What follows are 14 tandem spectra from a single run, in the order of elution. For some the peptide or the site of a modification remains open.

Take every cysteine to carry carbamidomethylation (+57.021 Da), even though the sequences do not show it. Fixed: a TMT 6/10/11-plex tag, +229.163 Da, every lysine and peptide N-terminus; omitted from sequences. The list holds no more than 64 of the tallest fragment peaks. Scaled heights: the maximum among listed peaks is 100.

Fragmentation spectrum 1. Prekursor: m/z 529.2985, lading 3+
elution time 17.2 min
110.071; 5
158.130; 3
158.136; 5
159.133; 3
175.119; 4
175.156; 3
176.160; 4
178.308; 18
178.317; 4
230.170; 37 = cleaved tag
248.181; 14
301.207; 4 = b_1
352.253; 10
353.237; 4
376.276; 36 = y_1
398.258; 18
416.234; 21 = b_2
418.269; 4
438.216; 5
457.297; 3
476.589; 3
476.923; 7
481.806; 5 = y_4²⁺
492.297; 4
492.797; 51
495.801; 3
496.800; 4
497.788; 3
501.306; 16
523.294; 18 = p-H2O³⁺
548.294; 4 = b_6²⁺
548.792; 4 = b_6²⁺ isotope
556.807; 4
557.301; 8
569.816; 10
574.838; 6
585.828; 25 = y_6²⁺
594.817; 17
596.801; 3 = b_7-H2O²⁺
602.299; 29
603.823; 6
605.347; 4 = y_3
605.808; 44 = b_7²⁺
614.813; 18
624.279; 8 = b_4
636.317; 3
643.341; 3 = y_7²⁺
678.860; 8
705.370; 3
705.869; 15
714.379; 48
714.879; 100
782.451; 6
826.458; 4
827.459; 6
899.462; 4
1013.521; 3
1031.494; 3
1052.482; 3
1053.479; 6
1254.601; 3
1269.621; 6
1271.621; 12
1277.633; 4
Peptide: ADADKNDK plus a sodium ion in place of a proton (+21.982 Da), site not determined (confidence 90%)

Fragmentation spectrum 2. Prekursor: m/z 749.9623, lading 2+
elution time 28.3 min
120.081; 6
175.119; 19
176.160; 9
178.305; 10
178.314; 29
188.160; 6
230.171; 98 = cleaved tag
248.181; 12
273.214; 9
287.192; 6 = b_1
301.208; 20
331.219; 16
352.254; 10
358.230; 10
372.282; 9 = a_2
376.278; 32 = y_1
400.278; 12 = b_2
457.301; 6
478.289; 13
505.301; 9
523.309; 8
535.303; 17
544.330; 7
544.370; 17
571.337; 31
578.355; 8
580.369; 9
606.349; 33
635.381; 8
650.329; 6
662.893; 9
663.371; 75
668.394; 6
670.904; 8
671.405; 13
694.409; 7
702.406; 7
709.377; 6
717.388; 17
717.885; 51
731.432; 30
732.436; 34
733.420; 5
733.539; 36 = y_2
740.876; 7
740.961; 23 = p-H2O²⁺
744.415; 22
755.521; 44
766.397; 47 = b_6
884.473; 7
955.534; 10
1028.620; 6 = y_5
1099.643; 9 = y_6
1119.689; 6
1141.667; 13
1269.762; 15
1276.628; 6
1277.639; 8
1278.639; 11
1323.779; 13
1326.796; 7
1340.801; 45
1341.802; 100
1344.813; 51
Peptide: GLASADKK with a sodium ion in place of a proton (+21.982 Da) (unlocalised) (confidence 40%)

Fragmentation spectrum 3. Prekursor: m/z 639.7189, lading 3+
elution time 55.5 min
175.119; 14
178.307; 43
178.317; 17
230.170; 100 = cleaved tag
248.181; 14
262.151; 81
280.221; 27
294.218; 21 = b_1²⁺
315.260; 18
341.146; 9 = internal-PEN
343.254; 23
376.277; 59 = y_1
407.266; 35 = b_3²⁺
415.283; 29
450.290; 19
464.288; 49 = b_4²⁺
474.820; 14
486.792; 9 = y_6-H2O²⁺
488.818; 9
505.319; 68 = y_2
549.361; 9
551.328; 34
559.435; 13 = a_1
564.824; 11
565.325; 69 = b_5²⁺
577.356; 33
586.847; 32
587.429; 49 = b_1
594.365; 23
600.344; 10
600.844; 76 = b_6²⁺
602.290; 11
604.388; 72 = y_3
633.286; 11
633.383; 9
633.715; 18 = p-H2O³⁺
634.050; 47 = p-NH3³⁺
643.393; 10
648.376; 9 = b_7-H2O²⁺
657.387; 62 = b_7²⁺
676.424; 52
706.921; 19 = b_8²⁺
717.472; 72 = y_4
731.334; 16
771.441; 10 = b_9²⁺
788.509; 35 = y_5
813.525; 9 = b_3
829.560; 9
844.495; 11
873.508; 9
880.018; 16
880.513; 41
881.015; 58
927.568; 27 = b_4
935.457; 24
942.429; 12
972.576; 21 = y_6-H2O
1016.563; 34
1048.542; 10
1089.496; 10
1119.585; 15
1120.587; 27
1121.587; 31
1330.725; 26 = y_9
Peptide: KPENW[+15.9949]ALVEK (confidence 90%)

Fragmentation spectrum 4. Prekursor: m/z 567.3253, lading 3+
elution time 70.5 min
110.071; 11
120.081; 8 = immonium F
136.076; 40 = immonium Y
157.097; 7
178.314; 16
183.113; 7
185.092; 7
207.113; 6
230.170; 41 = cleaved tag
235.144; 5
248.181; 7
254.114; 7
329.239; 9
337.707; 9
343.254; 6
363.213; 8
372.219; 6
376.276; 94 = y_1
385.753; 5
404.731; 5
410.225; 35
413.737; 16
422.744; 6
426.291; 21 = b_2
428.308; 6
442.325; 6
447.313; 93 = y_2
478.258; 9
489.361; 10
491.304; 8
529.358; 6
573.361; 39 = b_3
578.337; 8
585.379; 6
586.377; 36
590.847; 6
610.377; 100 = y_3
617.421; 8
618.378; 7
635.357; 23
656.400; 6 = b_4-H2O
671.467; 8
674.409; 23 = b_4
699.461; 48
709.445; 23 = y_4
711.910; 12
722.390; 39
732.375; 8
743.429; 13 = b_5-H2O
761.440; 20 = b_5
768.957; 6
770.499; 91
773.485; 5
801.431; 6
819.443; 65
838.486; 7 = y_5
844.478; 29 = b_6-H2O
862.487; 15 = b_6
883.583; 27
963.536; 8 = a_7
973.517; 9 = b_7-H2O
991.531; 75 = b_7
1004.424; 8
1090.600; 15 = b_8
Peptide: PVFTSTEVYAK (confidence 90%)

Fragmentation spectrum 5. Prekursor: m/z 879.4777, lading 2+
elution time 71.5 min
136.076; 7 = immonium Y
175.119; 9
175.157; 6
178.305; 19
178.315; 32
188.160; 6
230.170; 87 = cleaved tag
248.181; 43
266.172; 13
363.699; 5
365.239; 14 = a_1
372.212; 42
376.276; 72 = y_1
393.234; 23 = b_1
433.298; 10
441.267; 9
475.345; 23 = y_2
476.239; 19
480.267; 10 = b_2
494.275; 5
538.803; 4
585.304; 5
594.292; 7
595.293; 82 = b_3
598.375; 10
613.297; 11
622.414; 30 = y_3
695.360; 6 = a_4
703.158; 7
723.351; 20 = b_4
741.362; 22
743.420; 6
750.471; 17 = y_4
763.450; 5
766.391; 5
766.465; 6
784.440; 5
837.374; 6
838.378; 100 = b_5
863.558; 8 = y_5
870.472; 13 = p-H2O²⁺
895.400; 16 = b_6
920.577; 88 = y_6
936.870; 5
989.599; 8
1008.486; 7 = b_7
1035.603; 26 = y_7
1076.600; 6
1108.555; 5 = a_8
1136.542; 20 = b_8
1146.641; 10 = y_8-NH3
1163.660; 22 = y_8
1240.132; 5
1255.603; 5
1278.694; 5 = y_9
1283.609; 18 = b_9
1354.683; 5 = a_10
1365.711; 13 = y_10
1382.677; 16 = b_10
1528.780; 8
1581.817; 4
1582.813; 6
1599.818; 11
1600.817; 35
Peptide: YSDQN[+0.9840]GLQFVK (confidence 99%)

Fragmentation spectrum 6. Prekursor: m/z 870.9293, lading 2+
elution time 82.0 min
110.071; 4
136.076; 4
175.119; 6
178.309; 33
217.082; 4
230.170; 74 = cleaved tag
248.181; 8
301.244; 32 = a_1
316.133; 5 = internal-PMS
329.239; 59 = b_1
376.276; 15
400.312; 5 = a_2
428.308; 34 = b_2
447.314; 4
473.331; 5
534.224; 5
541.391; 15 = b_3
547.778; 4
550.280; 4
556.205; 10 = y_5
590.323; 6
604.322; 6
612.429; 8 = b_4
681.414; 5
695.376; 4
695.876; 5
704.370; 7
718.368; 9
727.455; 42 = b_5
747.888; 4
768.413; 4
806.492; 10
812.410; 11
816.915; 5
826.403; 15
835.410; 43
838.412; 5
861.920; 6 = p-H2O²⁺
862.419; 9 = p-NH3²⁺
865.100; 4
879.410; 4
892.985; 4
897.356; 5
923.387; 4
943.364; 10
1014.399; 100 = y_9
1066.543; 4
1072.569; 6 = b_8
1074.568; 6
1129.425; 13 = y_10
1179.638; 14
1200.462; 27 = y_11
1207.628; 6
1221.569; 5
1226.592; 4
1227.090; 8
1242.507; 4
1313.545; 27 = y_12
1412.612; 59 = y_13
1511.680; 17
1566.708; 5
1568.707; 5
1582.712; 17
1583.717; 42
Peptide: VVIADCGQLPMSEA plus a sodium ion in place of a proton (+21.982 Da), site not determined (confidence 90%)

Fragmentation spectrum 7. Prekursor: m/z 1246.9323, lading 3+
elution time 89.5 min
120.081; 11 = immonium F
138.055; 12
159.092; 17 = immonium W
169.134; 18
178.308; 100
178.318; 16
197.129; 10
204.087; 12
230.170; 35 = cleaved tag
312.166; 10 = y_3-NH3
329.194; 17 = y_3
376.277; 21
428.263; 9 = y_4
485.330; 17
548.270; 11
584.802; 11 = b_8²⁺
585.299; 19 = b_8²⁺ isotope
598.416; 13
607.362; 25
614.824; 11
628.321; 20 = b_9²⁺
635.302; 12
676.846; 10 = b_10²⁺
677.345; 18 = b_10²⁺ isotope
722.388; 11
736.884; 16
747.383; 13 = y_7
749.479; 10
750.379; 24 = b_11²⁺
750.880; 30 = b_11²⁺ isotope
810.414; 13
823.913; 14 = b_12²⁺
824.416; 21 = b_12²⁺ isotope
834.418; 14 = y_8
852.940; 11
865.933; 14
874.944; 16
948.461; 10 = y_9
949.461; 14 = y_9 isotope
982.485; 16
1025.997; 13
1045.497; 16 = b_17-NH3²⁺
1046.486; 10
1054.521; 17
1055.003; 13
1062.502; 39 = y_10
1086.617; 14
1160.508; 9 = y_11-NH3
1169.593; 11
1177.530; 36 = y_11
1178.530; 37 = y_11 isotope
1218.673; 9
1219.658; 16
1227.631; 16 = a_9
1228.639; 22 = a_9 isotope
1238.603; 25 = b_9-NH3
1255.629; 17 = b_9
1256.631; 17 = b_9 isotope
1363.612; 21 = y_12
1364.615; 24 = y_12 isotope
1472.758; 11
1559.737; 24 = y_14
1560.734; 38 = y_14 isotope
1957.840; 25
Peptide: YRPASSYNSPFFTTNSGAPVWN[+0.9840]NNSSMTVGPR via the M+2 peak (confidence 85%)

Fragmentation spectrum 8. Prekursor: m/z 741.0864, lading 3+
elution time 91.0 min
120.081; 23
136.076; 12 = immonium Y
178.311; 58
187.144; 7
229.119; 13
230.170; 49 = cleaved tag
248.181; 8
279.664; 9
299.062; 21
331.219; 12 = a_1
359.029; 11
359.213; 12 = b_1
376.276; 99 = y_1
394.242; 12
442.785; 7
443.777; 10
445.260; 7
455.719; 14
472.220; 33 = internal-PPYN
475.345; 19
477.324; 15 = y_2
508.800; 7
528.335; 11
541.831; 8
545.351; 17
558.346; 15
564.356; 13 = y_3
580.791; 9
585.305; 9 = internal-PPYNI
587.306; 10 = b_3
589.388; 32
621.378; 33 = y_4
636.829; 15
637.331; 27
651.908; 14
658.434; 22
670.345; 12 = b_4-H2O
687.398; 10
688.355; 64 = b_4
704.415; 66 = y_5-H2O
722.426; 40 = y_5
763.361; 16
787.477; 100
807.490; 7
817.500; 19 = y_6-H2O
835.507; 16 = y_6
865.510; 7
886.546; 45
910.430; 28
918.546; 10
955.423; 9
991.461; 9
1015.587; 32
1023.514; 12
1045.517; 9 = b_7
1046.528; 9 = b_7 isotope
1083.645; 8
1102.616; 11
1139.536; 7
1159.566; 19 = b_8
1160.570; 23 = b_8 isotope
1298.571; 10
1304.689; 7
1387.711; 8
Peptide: EPMTPPYNILITGSTK via the M+1 peak (confidence 99%)
Probably co-isolated: TITLEVESSNTIDNVK [z=3] - y_2 475.345, b_3 545.351, y_3 589.388, b_4 658.434, b_5 787.477, b_6 886.546, y_6 918.546, b_7 1015.587, b_8 1102.616

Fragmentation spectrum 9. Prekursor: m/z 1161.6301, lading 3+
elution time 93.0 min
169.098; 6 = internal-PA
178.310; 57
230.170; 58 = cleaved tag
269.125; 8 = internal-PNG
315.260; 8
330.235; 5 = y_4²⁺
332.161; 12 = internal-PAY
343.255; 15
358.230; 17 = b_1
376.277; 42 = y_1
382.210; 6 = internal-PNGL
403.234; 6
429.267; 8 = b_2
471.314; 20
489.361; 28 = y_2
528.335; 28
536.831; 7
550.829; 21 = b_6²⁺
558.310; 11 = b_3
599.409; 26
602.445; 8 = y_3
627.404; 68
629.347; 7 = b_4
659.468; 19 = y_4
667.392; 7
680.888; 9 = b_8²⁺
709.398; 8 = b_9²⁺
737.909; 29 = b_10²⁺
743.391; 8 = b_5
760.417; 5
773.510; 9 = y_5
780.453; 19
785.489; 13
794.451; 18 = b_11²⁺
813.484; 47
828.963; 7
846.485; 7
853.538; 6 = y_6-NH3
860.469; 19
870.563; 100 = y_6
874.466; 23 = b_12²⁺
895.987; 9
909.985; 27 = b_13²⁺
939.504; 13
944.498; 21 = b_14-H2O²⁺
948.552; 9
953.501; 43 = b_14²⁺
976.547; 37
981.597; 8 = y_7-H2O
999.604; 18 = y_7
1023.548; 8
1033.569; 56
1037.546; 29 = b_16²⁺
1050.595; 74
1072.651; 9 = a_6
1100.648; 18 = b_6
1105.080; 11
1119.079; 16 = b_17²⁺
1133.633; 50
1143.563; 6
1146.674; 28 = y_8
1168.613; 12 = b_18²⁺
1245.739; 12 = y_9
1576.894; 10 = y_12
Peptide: QAEANKPYGGICASPAYVFEPNGLLK via the M+1 peak (confidence 99%)

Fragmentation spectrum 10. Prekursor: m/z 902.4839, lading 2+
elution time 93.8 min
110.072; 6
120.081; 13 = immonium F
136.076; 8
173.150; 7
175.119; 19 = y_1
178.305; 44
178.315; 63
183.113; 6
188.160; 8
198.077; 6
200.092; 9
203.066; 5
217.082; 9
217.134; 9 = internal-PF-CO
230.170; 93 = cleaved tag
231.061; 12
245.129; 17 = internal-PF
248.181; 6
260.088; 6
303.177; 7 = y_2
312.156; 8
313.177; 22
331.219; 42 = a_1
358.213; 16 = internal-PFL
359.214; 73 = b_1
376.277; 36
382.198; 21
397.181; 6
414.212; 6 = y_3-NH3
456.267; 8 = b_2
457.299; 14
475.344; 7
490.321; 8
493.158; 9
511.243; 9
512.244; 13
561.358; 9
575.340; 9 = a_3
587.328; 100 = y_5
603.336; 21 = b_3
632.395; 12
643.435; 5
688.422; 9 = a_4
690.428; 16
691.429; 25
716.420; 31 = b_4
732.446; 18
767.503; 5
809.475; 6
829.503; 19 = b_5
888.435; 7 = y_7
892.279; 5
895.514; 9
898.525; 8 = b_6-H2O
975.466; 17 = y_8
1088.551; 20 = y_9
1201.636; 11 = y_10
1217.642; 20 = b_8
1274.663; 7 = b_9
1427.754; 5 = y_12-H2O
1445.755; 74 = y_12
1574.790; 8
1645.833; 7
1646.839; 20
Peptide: EPFLISWN[+0.9840]GVQQR (confidence 99%)

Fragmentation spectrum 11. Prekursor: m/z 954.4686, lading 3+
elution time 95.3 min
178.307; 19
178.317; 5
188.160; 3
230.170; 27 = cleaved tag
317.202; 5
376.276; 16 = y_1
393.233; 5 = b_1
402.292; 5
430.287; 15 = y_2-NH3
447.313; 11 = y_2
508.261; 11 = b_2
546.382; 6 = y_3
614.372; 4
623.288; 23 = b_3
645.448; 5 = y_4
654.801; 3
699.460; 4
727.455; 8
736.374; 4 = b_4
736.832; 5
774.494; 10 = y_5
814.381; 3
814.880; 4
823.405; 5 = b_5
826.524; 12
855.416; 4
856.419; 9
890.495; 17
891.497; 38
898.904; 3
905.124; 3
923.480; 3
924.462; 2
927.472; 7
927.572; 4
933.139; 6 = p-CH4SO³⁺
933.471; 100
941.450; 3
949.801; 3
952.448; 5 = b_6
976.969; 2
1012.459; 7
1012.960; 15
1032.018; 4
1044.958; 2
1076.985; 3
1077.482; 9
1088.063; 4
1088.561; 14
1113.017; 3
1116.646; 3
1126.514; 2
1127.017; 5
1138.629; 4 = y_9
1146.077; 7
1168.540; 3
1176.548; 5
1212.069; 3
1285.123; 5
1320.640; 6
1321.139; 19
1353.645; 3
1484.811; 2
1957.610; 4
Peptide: YDDLSEQSFYM[+15.9949]VGGIDEVVAK with a sodium ion in place of a proton (+21.982 Da) (unlocalised) (confidence 90%)

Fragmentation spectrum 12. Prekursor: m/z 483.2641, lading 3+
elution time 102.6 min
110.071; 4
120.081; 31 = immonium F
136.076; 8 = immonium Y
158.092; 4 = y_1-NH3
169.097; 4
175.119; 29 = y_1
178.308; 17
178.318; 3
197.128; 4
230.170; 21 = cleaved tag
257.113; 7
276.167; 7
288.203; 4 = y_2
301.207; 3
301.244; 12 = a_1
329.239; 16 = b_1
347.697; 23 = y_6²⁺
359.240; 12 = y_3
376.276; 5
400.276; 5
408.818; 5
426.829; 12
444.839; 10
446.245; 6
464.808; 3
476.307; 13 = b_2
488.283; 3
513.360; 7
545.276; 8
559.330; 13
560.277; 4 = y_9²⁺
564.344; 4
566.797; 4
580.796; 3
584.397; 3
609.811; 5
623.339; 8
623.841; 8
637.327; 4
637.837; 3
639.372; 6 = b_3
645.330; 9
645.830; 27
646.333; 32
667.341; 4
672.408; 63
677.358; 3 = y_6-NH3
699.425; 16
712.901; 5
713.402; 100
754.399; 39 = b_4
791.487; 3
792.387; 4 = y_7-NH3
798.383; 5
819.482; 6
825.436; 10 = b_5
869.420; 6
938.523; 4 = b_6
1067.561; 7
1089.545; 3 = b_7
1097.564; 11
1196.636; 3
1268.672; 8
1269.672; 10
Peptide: VFYDAIEALR with a sodium ion in place of a proton (+21.982 Da); the site is not settled (confidence 90%)

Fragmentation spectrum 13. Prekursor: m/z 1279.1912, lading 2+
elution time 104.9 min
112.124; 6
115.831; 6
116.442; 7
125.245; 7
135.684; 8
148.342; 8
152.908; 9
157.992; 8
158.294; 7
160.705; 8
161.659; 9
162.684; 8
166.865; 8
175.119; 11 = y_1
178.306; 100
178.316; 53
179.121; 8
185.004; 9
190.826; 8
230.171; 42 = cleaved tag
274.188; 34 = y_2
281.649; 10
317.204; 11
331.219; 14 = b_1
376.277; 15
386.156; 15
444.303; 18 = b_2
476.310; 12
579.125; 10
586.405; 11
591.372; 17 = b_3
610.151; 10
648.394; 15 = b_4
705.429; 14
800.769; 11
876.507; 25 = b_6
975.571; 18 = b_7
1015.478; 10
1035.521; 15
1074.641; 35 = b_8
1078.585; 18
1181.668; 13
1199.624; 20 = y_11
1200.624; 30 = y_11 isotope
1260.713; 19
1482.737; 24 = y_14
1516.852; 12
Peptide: TLFGIDVVPADGVAPVWNSDVR via the M+1 peak (confidence 90%)

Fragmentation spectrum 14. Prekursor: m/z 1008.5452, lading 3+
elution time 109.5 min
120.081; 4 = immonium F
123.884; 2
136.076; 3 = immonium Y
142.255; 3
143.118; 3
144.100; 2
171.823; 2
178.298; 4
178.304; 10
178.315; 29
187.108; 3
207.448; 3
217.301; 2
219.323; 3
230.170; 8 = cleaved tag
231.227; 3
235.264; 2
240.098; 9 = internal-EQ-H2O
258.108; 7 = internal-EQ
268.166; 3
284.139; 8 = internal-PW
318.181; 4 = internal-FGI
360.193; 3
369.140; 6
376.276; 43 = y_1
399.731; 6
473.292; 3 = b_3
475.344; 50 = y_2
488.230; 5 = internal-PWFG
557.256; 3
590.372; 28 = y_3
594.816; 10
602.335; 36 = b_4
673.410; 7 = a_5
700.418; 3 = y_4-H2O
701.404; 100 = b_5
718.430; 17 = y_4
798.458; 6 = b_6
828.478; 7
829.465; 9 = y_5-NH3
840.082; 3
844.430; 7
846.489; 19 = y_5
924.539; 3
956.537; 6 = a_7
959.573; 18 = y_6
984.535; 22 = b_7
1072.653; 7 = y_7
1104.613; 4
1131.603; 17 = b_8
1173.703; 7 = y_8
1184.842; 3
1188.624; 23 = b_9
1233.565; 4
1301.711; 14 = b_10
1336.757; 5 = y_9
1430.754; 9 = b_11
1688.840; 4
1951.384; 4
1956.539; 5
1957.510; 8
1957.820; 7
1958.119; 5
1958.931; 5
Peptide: VSGEVPWFGIEQEYTLLQQN[+0.9840]VK (confidence 99%)

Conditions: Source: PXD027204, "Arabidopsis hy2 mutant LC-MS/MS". The specimen is from Arabidopsis thaliana. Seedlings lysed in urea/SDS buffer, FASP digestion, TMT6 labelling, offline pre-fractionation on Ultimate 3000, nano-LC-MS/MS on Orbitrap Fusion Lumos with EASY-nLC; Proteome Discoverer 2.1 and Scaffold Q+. Conditions of this sample: strain: Col-4; material: seedlings; genotype: wild type; medium: half-strength Murashige and Skoog, 1% sucrose, agar; fraction: 5. Proteins were proteolysed with trypsin. Which instrument and fragmentation? Orbitrap Fusion Lumos and HCD.